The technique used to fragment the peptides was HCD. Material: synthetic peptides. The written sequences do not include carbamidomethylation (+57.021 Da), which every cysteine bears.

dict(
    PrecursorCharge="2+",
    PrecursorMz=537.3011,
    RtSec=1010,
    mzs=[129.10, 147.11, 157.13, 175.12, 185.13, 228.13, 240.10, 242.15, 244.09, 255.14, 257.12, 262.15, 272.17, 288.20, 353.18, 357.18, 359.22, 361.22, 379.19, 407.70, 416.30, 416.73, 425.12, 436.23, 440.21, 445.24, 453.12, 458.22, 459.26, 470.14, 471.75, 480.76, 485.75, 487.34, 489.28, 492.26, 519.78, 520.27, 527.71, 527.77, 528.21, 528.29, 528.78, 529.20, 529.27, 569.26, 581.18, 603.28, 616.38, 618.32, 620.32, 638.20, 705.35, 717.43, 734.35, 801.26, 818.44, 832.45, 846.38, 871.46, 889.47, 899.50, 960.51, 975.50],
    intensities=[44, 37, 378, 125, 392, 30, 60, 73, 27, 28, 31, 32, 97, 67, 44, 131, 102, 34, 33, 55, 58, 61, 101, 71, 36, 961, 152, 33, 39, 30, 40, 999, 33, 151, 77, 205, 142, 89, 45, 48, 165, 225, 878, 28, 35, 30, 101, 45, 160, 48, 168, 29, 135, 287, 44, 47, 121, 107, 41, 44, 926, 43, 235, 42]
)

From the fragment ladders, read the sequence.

Given a precursor m/z of 537.3011 and a charge of 2+, the neutral mass equals 1072.588 Da.

y series read C-terminus first; origin at water plus a proton (19.018):
y1 175.12: +156.10 = R
y2 288.20: +113.08 = L/I
y3 416.30: +128.10 = K
y4 487.34: +71.04 = A
y5 616.38: +129.04 = E
y6 717.43: +101.05 = T
y7 832.45: +115.02 = D
y8 889.47: +57.02 = G
y9 960.51: +71.04 = A
From the final y ion to the whole peptide (MH+): 113.08 = L/I

b ladder, read from the N-terminal end, beginning with a proton (1.007):
b2 185.13: +184.12 = a gap that may be A + L/I (this step gives no order)
b3 242.15: +57.02 = G
b4 357.18: +115.03 = D
b5 458.22: +101.04 = T

This spectrum was matched to LAGDTEAKIR, which has a computed mass of 1072.588 Da. The masses do not tell L from I, so that choice is not read from the ladders.

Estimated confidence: high, 99%
Assignments: y9²⁺ at 480.76; y8²⁺ at 445.24; y8 at 889.47; b2 at 185.13; a2 at 157.13; y6 at 717.43; y9 at 960.51; parent-H2O²⁺ at 528.29; y5 at 616.38; y4 at 487.34; b4 at 357.18; y1 at 175.12; y7 at 832.45; y6²⁺ at 359.22; b3 at 242.15; y8-H2O²⁺ at 436.23; y2 at 288.20; y7²⁺ at 416.73; y3 at 416.30; y8-H2O at 871.46; y9-H2O²⁺ at 471.75; b5-H2O at 440.21; b5 at 458.22; b6-H2O at 569.26; internal-AGD at 244.09